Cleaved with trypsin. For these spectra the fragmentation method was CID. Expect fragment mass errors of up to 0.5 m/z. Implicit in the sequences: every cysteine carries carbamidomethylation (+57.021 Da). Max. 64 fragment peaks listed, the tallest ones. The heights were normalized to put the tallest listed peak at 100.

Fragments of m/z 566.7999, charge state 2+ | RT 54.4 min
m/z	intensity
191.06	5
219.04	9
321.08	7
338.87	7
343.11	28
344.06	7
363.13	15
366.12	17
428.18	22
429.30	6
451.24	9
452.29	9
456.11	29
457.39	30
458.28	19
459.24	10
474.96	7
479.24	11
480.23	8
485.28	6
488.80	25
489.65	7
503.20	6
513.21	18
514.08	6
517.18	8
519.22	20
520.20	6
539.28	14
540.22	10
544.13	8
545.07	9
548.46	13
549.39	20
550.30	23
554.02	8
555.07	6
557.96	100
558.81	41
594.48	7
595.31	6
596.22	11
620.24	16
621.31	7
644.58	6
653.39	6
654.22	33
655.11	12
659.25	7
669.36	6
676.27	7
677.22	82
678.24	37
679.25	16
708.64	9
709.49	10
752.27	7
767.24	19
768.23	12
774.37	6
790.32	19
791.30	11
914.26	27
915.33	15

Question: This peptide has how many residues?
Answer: It has 11 residues.

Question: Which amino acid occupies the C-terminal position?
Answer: The residue is arginine (R).

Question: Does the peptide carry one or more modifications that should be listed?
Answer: None to report.

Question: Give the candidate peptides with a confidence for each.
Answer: VGWIGTGVMGR - secure

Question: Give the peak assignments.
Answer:
363.13,y3
519.22,y5
620.24,y6
677.22,y7
790.32,y8
488.80,y9^2+
517.18,y10^2+
343.11,b3
456.11,b4
513.21,b5
659.25,y7-H2O
596.22,b6-H2O
653.39,b7-H2O
752.27,b8-H2O
428.18,a4
485.28,a5
557.96,prec-H2O^2+
514.08,b5 iso1
520.20,y5 iso1
621.31,y6 iso1
678.24,y7 iso1
791.30,y8 iso1